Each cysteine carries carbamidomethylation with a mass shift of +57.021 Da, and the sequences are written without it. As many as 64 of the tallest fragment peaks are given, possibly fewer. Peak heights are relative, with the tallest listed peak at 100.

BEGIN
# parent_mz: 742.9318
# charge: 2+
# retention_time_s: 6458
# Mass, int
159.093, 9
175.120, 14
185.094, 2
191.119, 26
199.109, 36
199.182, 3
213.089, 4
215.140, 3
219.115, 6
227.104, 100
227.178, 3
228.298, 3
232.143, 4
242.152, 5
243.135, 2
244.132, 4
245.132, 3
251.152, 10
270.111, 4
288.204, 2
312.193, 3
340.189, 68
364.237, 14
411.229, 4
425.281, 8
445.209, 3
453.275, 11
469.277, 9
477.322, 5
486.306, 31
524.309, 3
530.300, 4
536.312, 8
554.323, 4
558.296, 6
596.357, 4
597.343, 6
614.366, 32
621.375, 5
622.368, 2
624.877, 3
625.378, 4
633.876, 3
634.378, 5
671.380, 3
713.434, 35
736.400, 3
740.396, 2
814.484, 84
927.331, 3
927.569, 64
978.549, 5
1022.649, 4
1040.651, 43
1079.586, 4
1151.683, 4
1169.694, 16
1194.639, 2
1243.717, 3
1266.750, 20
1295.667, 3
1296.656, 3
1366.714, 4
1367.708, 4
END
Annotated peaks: y1 175.120, y2 288.204, y4 486.306, y5 614.366, y6 713.434, y7 814.484, y8 927.569, y9 1040.651, y10 1169.694, y11 1266.750, y11²⁺ 633.876, b2 219.115, b4 445.209, b5 558.296, b6 671.380, y4-NH3 469.277, y5-H2O 596.357, y5-NH3 597.343, y9-H2O 1022.649, y10-H2O 1151.683, y11-H2O²⁺ 624.877, b10-NH3 1079.586, a2 191.119, a5 530.300, internal PT 199.109, internal LL-CO 199.182, internal LT 215.140, internal PE 227.104, internal LL 227.178, internal EL 243.135, internal FP 245.132, internal PTI 312.193, internal PEL 340.189, internal PELL 453.275, internal PELLT 554.323, y11-H2O²⁺ iso1 625.378
What it could be:
1. AFPELLTVQPTIR [99%]
Monoisotopic mass: 1483.8399 Da | Matched intensity: 84% | Stretches of unproven order: A1-F2, P10-T11

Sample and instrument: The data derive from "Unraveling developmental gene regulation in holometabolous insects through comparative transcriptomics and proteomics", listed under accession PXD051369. Organism of origin: Bombyx mori. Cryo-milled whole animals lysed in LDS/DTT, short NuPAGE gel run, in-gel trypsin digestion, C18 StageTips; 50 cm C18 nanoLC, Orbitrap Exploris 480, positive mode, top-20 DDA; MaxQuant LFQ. The protein sample was treated with trypsin for digestion. Fragmentation was carried out by HCD, with Orbitrap Exploris 480 as the instrument.